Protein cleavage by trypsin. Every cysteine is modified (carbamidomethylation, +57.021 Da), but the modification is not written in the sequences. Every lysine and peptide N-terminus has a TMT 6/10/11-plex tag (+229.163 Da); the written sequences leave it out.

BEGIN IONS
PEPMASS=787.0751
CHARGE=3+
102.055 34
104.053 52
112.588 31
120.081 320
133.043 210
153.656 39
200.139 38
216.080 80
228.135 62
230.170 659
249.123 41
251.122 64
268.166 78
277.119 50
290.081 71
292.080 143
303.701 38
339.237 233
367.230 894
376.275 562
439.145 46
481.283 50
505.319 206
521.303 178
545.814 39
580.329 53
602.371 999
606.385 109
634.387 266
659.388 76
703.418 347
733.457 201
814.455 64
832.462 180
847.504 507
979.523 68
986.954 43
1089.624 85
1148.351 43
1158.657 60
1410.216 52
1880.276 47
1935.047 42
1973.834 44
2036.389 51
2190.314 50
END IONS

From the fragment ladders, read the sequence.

The uncharged mass of the precursor at m/z 787.0751 (3+) is 2358.203 Da.

Beginning at water plus a proton (19.018), read the y ions from the C-terminus:
y1 376.275: +357.257 = K(+229.16)
y2 505.319: +129.044 = E
y3 602.371: +97.052 = P
y4 703.418: +101.047 = T
y5 832.462: +129.044 = E
y6 979.523: +147.061 = F
The last y ion falls 1379.69 short of MH+, which corresponds to an open gap

b ladder as read from the N-terminus, with a proton (1.007) as the base:
b1 367.230: +366.223 = H with the terminal +229.16
b3 521.303: +154.073 = possibly G + P (order not shown)
b4 634.387: +113.084 = L/I
b5 733.457: +99.070 = V
b6 847.504: +114.047 = N
b8 1089.624: +242.120 = possibly E + L/I, or N + Q (order not shown)

Joining the ladders at b 1089.624 and y 979.523: 291.07 = possibly C(+57.02) + M (order not shown)

Putting the steps together: H{154.073}LVN{242.120}{291.07}FETPEK. This is not a full sequence. I and L are not distinguished.

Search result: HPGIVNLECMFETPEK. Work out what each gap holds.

The gap of 154.073 is PG, calculated 154.074.
The gap of 242.120 is LE, calculated 242.127.
The gap of 291.07 is C[Carbamidomethyl]M, calculated 291.071.
Its calculated mass is 2358.212 Da, and the precursor gives 2358.203.

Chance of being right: 99%
Interpreted peaks: 602.371 is y3 | 367.230 is b1 | 230.170 is tag ion | 376.275 is y1 | 847.504 is b6 | 703.418 is y4 | 120.081 is imm F | 634.387 is b4 | 339.237 is a1 | 133.043 is imm C(cam) | 505.319 is y2 | 733.457 is b5 | 832.462 is y5 | 521.303 is b3 | 292.080 is internal-CM | 1089.624 is b8 | 268.166 is internal-PGI | 290.081 is internal-EC | 979.523 is y6 | 814.455 is y5-H2O | 228.135 is internal-NL | 104.053 is imm M | 277.119 is internal-FE | 439.145 is internal-CMF | 249.123 is internal-FE-CO | 200.139 is internal-NL-CO | 102.055 is imm E